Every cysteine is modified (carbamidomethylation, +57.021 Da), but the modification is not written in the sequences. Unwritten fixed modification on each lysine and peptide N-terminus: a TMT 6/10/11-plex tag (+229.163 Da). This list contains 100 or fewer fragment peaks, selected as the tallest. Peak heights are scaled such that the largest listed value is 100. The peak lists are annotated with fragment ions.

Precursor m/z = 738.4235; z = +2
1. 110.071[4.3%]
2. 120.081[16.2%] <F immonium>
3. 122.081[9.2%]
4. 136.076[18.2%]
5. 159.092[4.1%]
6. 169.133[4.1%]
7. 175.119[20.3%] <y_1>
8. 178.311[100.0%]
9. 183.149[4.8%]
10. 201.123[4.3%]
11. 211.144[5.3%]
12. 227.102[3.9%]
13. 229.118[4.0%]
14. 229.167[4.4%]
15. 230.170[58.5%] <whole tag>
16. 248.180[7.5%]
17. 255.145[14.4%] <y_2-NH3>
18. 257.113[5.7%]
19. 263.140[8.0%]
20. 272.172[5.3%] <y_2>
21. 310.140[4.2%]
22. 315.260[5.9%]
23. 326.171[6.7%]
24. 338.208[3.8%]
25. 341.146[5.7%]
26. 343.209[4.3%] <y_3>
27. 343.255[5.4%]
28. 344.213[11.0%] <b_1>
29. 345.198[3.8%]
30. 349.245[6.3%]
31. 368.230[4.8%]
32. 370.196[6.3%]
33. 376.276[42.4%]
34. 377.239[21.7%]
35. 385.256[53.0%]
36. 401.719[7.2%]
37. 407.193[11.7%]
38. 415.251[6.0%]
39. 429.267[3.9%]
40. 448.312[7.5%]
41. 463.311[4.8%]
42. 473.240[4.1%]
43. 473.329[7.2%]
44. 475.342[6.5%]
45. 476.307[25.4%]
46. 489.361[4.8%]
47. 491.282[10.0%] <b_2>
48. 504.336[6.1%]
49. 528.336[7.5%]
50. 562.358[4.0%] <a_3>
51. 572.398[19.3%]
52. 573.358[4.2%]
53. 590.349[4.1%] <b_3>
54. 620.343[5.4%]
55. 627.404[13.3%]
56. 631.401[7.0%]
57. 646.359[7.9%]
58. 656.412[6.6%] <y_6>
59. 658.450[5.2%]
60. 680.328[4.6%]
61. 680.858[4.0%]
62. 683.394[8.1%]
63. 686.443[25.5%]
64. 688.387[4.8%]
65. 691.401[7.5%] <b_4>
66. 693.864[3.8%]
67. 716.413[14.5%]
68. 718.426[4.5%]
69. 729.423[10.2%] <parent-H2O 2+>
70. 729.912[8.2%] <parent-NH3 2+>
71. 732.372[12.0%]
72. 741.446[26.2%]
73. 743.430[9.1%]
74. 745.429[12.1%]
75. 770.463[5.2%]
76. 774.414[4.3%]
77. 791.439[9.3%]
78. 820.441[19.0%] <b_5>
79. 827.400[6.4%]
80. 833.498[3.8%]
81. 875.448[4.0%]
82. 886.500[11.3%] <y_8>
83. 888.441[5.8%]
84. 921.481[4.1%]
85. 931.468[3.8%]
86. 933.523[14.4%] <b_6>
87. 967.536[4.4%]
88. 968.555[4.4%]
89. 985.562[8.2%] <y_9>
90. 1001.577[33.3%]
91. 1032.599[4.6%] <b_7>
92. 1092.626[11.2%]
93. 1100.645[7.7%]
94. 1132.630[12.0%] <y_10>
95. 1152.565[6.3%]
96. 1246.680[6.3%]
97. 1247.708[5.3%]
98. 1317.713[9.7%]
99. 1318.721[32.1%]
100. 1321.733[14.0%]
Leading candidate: NFVTELVTAPR, probability 99%
PTMs: only the fixed ones | Molecular formula: C64[13C]4H111N16[15N]O19 | Backbone bonds with an ion: 10 of 10 | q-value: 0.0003 | Neutral mass: 1474.832 Da

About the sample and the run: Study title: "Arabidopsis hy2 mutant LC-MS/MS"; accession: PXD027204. Species of origin: Arabidopsis thaliana. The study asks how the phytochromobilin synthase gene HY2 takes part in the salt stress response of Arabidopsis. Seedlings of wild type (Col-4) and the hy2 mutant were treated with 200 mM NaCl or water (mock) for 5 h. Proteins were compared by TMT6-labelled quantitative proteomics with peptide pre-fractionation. Proteins were digested with trypsin. The measurements used Orbitrap Fusion Lumos as the mass spectrometer and HCD for fragmentation.